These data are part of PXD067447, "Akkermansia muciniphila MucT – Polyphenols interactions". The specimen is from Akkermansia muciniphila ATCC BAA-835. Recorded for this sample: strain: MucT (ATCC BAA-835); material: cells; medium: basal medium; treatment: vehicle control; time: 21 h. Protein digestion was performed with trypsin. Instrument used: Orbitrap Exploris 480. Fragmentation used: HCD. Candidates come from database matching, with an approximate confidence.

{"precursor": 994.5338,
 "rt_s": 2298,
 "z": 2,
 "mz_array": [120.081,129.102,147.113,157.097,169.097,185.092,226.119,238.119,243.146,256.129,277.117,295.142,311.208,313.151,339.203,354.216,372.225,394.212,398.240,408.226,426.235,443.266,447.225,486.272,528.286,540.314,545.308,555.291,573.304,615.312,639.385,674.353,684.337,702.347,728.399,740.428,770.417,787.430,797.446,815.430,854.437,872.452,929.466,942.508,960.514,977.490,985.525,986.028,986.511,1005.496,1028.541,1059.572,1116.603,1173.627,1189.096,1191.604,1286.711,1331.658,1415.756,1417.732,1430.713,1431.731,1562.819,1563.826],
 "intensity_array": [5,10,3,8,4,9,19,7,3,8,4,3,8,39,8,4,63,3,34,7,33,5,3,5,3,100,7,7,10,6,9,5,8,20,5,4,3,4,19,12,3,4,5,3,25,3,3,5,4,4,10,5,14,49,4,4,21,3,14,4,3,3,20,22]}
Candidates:
1. SPAGIFELGGVYGTVPAPQK (99%)
Modified residues: none | Monoisotopic mass: 1987.0415 Da | Error: +5.8 ppm | Explained intensity: 93% | Backbone bonds with an ion: 17 of 19 | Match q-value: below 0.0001 | Protein match: L,D-TPase catalytic domain-containing protein (Amuc_0966, B2UQR3) | Position in protein: 96-115
Ion assignments: 540.31 [y5], 372.23 [y3], 1173.63 [y12], 313.15 [b4], 398.24 [a5], 426.24 [b5], 960.51 [y9], 1563.83 [y15 13C], 1286.71 [y13], 702.35 [b7], 1562.82 [y15], 226.12 [int(PQ)], 797.45 [y8], 1116.60 [y11], 1415.76 [y14], 815.43 [b8], 573.30 [b6], 1028.54 [b11], 129.10 [y1-18], 185.09 [b2], 639.39 [y6], 256.13 [b3], 339.20 [int(PAGI)], 157.10 [a2], 684.34 [b7-18], 555.29 [b6-18], 238.12 [b3-18], 545.31 [a6], 408.23 [b5-18], 615.31 [int(PAGIFE)], 120.08 [imm F], 443.27 [y4], 674.35 [a7], 986.03 [p-18^2 13C], 929.47 [b10], 486.27 [int(PAGIF)], 169.10 [int(PA)], 872.45 [b9], 1191.60 [b12], 787.43 [a8], 740.43 [y7], 354.22 [y3-18], 277.12 [int(FE)], 942.51 [y9-18], 447.23 [int(GIFE)], 985.53 [p-18^2], 147.11 [y1], 394.21 [int(PAPQ)], 854.44 [b9-18], 295.14 [b4-18], 1331.66 [b14-18]